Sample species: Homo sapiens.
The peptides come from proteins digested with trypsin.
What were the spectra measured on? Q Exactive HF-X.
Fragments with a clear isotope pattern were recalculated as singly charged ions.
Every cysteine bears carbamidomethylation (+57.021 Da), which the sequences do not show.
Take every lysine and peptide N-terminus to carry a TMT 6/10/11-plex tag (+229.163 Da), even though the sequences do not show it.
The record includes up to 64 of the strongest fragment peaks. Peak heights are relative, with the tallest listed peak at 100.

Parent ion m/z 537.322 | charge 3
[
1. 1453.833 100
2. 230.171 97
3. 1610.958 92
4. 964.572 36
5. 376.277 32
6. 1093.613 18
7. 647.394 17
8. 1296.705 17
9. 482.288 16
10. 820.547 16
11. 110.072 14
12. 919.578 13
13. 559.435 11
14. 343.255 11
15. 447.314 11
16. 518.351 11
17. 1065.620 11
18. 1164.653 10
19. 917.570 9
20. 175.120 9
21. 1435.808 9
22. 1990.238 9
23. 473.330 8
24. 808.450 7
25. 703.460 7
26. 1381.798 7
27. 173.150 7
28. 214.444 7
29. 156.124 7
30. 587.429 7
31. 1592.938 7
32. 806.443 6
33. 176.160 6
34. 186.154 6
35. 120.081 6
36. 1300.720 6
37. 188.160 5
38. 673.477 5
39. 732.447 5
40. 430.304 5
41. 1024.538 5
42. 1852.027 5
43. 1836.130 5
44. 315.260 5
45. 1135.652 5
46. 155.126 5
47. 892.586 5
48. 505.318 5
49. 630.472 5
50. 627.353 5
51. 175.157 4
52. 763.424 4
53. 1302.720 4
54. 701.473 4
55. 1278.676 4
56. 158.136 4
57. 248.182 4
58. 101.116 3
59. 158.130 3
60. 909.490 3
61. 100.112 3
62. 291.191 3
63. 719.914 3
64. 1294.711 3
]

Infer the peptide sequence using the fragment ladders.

Precursor record: m/z 537.322 | charge 3+ | neutral mass 1608.944 Da.

In the y series, reading runs from the C-terminus and begins at water plus a proton (19.018):
y1 376.277: +357.259 = K(+229.16)
y2 447.314: +71.037 = A
y3 518.351: +71.037 = A
y4 647.394: +129.043 = E
y6 909.490: +262.096 = a gap that could be D + F, or M + M
From the last y ion to the whole peptide (MH+): 700.46 = a gap that could be K(+229.16) + N, after taking off the terminal +229.16

From the N-terminus, the b series, with one proton (1.007) as its origin:
b1 587.429: +586.422 = K(+229.16) with the terminal +229.16
b2 701.473: +114.044 = N

These steps get as far as KN<262.096>EAAK, leaving the gaps open.

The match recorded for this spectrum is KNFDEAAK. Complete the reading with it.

FD accounts for the 262.096 gap (calc. 262.095).
Total: 1608.944 Da calculated, 1608.944 Da from the precursor.

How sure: secure
Fragment ions: 120.081 = imm(F), 230.171 = cleaved tag, 376.277 = y1, 447.314 = y2, 482.288 = b4²⁺, 518.351 = y3, 559.435 = a1, 587.429 = b1, 647.394 = y4, 673.477 = a2, 701.473 = b2, 820.547 = a3, 909.490 = y6